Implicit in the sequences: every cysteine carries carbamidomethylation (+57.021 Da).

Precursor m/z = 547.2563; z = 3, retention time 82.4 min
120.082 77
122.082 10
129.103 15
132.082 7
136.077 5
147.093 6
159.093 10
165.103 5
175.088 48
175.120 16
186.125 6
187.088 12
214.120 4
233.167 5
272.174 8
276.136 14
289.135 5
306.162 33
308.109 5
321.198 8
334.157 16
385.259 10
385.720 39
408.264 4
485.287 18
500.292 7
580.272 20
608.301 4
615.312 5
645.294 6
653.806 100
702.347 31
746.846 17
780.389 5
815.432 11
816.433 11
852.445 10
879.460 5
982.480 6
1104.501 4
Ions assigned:
m/z 175.120: y1+ +R
m/z 485.287: y4+ +PNV
m/z 321.198: y5++ +R
m/z 385.720: y6++ +E
m/z 580.272: y9++ +CND
m/z 653.806: y10++ +F
m/z 746.846: y11++ +W
m/z 334.157: b2+ +FW
m/z 982.480: y8-NH3+
m/z 645.294: y10-NH3++
m/z 306.162: a2+
m/z 186.125: int. NV-CO
m/z 214.120: int. NV
m/z 308.109: int. FC
m/z 120.082: immonium F
m/z 159.093: immonium W
Possible sequences:
- FWFCNDERPNVR (0.99)
Chemical formula: C73H102N22O20S
Calculated monoisotopic mass: 1638.7361 Da
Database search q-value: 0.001
Cleavage: one end was not made by the enzyme

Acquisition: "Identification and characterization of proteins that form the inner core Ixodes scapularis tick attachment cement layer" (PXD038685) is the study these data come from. Species listed for the study: Ixodes scapularis and Oryctolagus cuniculus. The study identifies proteins forming the inner core layer of Ixodes scapularis attachment cement, aiming to find targets whose disruption would prevent tick feeding. Cement was isolated by laser-capture microdissection from cryosections of rabbit skin biopsies at sites where adult female ticks had been attached for 6 h or 24 h, and proteins were identified by LC-MS/MS, with unfed tick mouthparts used for comparison. Experimental condition: extract: urea protein extract, trypsin digest. Digestion was done with trypsin. Acquisition was done on Q Exactive HF.